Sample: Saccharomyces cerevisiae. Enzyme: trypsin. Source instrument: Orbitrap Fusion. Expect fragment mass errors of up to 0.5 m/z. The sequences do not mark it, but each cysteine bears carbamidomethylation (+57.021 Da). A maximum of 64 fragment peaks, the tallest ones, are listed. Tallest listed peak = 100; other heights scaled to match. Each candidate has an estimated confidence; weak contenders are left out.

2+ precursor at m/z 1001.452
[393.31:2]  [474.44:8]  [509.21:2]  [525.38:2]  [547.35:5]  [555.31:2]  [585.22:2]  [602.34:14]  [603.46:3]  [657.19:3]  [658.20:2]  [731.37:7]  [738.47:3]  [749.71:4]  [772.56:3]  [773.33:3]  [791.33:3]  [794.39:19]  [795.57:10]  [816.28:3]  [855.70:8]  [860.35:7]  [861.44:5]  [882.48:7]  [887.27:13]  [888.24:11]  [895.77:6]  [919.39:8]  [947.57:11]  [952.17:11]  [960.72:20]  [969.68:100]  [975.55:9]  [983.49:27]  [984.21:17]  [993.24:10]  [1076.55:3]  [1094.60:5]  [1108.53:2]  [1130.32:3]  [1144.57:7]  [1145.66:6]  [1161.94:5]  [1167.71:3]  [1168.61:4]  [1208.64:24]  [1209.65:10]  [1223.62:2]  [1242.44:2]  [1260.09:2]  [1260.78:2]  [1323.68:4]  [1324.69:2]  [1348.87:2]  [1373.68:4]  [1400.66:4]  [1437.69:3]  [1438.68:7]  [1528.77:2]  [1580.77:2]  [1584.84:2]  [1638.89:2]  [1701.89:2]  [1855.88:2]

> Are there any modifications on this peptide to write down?
Yes - oxidation on M9.

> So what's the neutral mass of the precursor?
Take the m/z, subtract 1.00728, multiply what remains by 2, and you get 2000.889 Da.

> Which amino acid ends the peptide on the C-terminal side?
R, arginine.

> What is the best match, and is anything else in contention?
  KTATYNDNM[Oxidation]SEEQWLR - 0.99

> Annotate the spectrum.
474.44: y3; 547.35: b5-H2O; 585.22: y4-NH3; 602.34: y4; 603.46: y4 iso1; 731.37: y5; 794.39: b7; 795.57: b7 iso1; 860.35: y6; 887.27: y14^2+; 947.57: y7; 1076.55: y8-H2O; 1094.60: y8; 1208.64: y9; 1209.65: y9 iso1; 1323.68: y10; 1324.69: y10 iso1; 1400.66: b12; 1437.69: y11; 1528.77: b13; 1701.89: y13; 1855.88: y15-H2O